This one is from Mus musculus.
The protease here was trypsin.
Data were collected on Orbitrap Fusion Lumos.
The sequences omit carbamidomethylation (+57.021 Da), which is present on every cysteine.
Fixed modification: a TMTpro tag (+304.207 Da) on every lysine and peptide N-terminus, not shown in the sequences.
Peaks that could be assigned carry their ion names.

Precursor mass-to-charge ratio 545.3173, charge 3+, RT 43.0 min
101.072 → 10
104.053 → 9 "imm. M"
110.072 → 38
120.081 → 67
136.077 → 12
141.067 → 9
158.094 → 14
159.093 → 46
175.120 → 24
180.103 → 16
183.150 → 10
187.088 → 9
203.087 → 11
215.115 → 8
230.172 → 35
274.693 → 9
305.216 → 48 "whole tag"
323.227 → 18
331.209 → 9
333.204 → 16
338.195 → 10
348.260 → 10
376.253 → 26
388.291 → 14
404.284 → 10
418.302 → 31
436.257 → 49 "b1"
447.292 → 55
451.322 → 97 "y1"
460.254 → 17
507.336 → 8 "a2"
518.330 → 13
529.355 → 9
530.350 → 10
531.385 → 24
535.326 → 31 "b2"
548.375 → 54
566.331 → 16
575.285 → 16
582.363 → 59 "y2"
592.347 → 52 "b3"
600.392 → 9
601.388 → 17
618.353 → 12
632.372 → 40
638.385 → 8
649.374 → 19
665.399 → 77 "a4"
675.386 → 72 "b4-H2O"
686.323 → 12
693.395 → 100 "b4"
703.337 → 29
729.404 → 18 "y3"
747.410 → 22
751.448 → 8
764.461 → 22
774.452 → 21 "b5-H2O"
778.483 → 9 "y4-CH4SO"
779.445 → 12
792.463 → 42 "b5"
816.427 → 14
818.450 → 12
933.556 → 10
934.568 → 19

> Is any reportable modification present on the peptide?
Reportable modification: yes; oxidation on M7.

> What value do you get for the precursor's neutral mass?
Evaluating 3 × (m/z − 1.00728) gives 1632.930 Da.

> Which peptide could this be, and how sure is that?
#1 MVGTVIM(ox)MK [secure]

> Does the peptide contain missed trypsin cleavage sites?
There are none.